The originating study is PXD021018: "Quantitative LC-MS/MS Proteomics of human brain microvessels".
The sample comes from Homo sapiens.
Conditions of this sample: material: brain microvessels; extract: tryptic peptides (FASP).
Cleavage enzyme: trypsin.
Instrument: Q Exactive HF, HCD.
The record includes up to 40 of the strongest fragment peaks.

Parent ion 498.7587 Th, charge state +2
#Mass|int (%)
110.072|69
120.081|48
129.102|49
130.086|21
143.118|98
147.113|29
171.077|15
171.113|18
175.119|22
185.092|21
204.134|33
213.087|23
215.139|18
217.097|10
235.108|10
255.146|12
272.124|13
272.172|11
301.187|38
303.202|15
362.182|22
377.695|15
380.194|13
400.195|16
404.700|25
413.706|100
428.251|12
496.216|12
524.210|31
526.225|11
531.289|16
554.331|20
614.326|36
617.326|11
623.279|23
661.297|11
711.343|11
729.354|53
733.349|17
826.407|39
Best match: GLPDSSHVGK
Conf.: secure, 99%
Runners-up: none
Monoisotopic mass: 995.5036 Da
Error: -0.8 ppm
Share of listed intensity explained: 66%
Bonds covered: 6 of 9
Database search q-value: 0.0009
From protein: Dystroglycan 1 (DAG1, Q14118)
Peptide ends: one end was not made by the enzyme
Assignments: 147.113 (y1) | 204.134 (y2) | 303.202 (y3) | 614.326 (y6) | 729.354 (y7) | 826.407 (y8) | 413.706 (y8 2+) | 171.113 (b2) | 129.102 (y1-H2O) | 130.086 (y1-NH3) | 255.146 (y5-H2O 2+) | 711.343 (y7-H2O) | 404.700 (y8-H2O 2+) | 143.118 (a2) | 185.092 (int. PD-CO) | 213.087 (int. PD) | 524.210 (int. PDSSH) | 623.279 (int. PDSSHV) | 110.072 (immonium H)